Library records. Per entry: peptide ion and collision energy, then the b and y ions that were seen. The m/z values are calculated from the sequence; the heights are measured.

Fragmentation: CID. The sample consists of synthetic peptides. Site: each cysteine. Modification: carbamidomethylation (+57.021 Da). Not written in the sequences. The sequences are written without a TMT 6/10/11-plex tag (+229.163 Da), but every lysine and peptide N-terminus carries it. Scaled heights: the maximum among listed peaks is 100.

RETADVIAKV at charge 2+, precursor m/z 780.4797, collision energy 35
758.534[100%] y5
802.426[78%] b5
721.940[33%] b9^2
546.381[15%] y3
659.465[11%] y4
1174.688[9%] y9
475.344[8%] y2
386.271[7%] b1
1014.578[7%] b7
1085.615[7%] b8
687.399[6%] b4
1045.646[6%] y8
873.561[5%] y6
901.494[5%] b6
944.598[3%] y7
515.314[2%] b2
616.362[2%] b3
543.311[1%] b8^2

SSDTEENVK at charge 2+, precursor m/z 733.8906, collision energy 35
519.261[100%] b3
948.520[79%] y6
376.276[52%] y1
589.387[34%] y3
1091.505[30%] b8
749.352[27%] b5
878.394[26%] b6
1063.547[22%] y7
992.437[19%] b7
718.430[18%] y4
620.309[13%] b4
317.202[12%] b1
475.344[12%] y2
404.234[8%] b2
474.764[5%] y6^2
1150.579[5%] y8
847.472[4%] y5
359.718[3%] y4^2
532.277[3%] y7^2

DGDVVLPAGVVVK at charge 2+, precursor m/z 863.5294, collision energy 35
898.592[100%] y7
828.466[80%] b6
1381.862[59%] y12
345.197[50%] b1
517.246[46%] b3
715.382[45%] b5
1011.676[37%] y8
1209.813[33%] y10
376.276[24%] y1
616.314[23%] b4
475.344[20%] y2
574.413[17%] y3
1110.745[15%] y9
730.502[13%] y5
1350.783[13%] b12
1152.646[11%] b10
1251.715[10%] b11
996.556[7%] b8
801.540[6%] y6
1053.578[6%] b9
673.481[3%] y4
402.219[2%] b2
925.519[2%] b7
1324.840[1%] y11

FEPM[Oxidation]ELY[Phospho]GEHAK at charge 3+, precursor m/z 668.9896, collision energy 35
447.313[100%] y2
506.281[81%] b2
750.369[79%] b4
376.276[67%] y1
779.828[65%] b10^2
563.778[60%] y7^2
292.690[55%] y3^2
507.236[55%] y6^2
815.347[51%] b11^2
584.372[50%] y3
770.436[39%] y5
879.412[39%] b5
377.239[25%] b1
992.496[25%] b6
385.722[21%] y5^2
628.300[20%] y8^2
1421.590[19%] b9
1013.465[11%] y6
701.817[10%] y9^2
603.334[8%] b3
713.414[8%] y4
357.211[7%] y4^2
1235.526[6%] b7
814.865[4%] y11^2
1126.550[4%] y7
1292.547[3%] b8

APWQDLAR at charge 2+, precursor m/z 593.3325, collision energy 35
885.458[100%] y7
827.425[98%] b5
359.240[77%] y3
301.207[53%] b1
1011.546[19%] b7
940.509[11%] b6
175.119[8%] y1
712.398[8%] b4
443.233[4%] y7^2
474.267[4%] y4
602.326[4%] y5
788.405[3%] y6
246.156[2%] y2
398.260[1%] b2

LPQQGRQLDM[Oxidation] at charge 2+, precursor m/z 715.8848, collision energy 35
633.362[100%] b9^2
1088.515[31%] y9
343.254[23%] b1
575.848[6%] b8^2
544.761[3%] y9^2
568.366[3%] b3
696.424[3%] b4

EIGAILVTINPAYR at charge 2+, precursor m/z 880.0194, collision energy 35
1046.599[100%] y9
826.524[88%] b6
713.440[87%] b5
600.355[82%] b4
834.447[76%] y7
1287.742[63%] y12
933.515[61%] y8
359.213[60%] b1
925.592[57%] b7
700.917[55%] y13^2
1159.683[42%] y10
1400.826[37%] y13
472.297[36%] b2
529.318[36%] b3
733.399[34%] y6
620.315[30%] y5
506.272[25%] y4
1230.720[22%] y11
1026.640[21%] b8
1253.767[21%] b10
1584.920[10%] b13
1139.724[4%] b9
615.864[3%] y11^2
644.375[3%] y12^2
1421.857[3%] b12
338.182[1%] y2
417.727[1%] y7^2
523.803[1%] y9^2

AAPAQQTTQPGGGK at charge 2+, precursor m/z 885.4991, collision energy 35
644.393[100%] y5
1126.605[48%] b9
1398.754[31%] y12
372.244[24%] b2
974.547[13%] y8
796.451[11%] b6
873.499[11%] y7
668.393[10%] b5
699.881[10%] y12^2
301.207[8%] b1
735.399[8%] y13^2
772.451[8%] y6
1469.791[8%] y13
998.547[7%] b8
1102.605[6%] y9
1394.723[6%] b13
490.319[5%] y3
540.334[5%] b4
897.499[5%] b7
1230.664[5%] y10
433.297[4%] y2
547.340[4%] y4
469.297[3%] b3
1301.701[3%] y11
376.276[2%] y1
487.777[2%] y8^2
1280.680[2%] b11
1223.658[1%] b10